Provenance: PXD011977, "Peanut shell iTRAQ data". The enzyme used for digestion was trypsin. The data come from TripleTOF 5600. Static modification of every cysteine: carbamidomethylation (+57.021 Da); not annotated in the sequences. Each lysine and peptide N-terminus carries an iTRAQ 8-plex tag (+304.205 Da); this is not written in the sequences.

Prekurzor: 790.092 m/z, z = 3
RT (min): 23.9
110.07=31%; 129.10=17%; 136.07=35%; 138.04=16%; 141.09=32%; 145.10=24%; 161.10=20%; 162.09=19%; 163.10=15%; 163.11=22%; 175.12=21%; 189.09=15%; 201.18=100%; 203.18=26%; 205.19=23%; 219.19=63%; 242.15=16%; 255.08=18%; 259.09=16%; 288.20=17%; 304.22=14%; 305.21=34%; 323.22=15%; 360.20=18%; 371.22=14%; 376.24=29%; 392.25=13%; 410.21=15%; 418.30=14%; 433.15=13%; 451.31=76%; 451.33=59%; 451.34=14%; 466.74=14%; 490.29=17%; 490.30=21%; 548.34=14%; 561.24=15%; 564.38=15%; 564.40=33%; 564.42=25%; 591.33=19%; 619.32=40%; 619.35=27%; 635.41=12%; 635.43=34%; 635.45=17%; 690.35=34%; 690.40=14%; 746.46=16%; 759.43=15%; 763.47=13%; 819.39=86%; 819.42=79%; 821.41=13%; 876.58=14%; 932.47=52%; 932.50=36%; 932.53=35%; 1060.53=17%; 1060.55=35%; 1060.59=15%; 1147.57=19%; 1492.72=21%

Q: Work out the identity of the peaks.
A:
451.33 → y1
564.40 → y2
635.43 → y3
876.58 → y5
490.29 → b2
619.35 → b3
819.42 → b5
932.50 → b6
1060.55 → b7
1147.57 → b8
1492.72 → b11
746.46 → y4-NH3
591.33 → a3
305.21 → whole tag

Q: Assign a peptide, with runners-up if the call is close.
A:
1. ANEAEIQSTEDIQALK | secure

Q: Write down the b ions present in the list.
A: b2, b3, b5, b6, b7, b8 and b11.